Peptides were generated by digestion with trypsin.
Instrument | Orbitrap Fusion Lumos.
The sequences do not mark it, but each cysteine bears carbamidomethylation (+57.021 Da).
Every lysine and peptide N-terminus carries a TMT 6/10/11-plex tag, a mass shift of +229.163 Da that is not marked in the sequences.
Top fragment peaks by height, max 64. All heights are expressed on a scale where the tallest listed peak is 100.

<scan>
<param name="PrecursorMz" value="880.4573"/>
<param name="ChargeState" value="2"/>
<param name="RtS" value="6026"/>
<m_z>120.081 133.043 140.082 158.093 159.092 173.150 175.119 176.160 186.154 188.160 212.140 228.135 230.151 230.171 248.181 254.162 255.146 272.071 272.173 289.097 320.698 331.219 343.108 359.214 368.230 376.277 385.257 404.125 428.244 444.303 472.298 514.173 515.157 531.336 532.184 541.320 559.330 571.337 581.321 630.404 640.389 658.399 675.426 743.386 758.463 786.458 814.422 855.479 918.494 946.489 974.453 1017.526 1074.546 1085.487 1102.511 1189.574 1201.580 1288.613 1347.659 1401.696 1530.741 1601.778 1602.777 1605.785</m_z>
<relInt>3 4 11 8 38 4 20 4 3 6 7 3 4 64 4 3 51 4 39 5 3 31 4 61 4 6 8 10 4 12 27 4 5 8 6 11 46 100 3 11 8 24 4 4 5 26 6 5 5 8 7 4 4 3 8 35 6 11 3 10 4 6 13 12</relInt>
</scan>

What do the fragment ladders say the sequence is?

Precursor at m/z 880.4573 and 2+, hence neutral mass 1758.900 Da.

y series read C-terminus first; origin at water plus a proton (19.018):
y1 175.119: +156.101 = R
y2 272.173: +97.054 = P
y3 385.257: +113.084 = L/I
y4 571.337: +186.080 = W
y6 743.386: +172.049 = a gap that may be D + G (this step gives no order)
y7 814.422: +71.036 = A
y8 974.453: +160.031 = C(+57.02)
y9 1102.511: +128.058 = Q
y10 1201.580: +99.069 = V
y11 1288.613: +87.033 = S
y12 1401.696: +113.083 = L/I
The last y ion falls 358.21 short of MH+, which corresponds to E with the terminal +229.16

b ladder from the N-terminus, baseline proton = 1.007:
b1 359.214: +358.207 = E with the terminal +229.16
b2 472.298: +113.084 = L/I
b3 559.330: +87.032 = S
b4 658.399: +99.069 = V
b5 786.458: +128.059 = Q
b6 946.489: +160.031 = C(+57.02)
b7 1017.526: +71.037 = A
b8 1074.546: +57.020 = G
b9 1189.574: +115.028 = D

ELSVQCAGDWLPR matches; calculated mass 1758.893 Da. The mass differences alone cannot distinguish L from I.

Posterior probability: 0.99
Interpreted peaks: 175.119 y1, 272.173 y2, 385.257 y3, 571.337 y4, 743.386 y6, 814.422 y7, 974.453 y8, 1102.511 y9, 1201.580 y10, 1288.613 y11, 1401.696 y12, 359.214 b1, 472.298 b2, 559.330 b3, 658.399 b4, 786.458 b5, 946.489 b6, 1017.526 b7, 1074.546 b8, 1189.574 b9, 158.093 y1-NH3, 254.162 y2-H2O, 255.146 y2-NH3, 368.230 y3-NH3, 1085.487 y9-NH3, 541.320 b3-H2O, 640.389 b4-H2O, 331.219 a1, 444.303 a2, 531.336 a3, 630.404 a4, 758.463 a5, 918.494 a6, 228.135 internal VQ, 289.097 internal QC, 404.125 internal CAGD, 133.043 imm(C(cam)), 159.092 imm(W), 230.171 intact tag